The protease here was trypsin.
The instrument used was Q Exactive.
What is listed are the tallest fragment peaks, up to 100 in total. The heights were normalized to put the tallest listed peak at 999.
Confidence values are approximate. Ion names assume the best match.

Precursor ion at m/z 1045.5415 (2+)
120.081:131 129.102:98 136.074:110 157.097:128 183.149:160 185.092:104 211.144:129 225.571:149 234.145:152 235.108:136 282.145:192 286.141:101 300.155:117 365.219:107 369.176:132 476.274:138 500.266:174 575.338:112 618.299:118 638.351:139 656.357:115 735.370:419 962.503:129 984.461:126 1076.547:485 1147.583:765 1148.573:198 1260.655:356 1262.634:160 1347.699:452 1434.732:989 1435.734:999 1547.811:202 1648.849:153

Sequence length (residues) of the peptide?
A total of 20 residues.

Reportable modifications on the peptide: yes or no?
Yes. The peptide carries the following: carbamidomethylation on C15.

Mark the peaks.
234.145 y2
476.274 y4
575.338 y5
735.370 y6
962.503 y8
1076.547 y9
1147.583 y10
1260.655 y11
1347.699 y12
1434.732 y13
1547.811 y14
1648.849 y15
157.097 b2
656.357 b7
638.351 b7-H2O
129.102 a2
185.092 internal-SP
282.145 internal-PTT-H2O
286.141 internal-SPT
300.155 internal-PTT
1435.734 y13 M+1

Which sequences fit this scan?
GVSPTTISSLANNIC[Carbamidomethyl]VELSK
Est. probability: 0.99

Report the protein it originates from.
Chalcone-flavonone isomerase family protein (A0A3Q7HFP3), residues 190 to 209.

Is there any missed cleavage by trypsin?
It has none.

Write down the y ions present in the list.
y2, y4, y5, y6, y8, y9, y10, y11, y12, y13, y14 and y15.

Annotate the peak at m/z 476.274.
Peak m/z 476.274 -> y4: the last 4 residues (ELSK), charge 1+.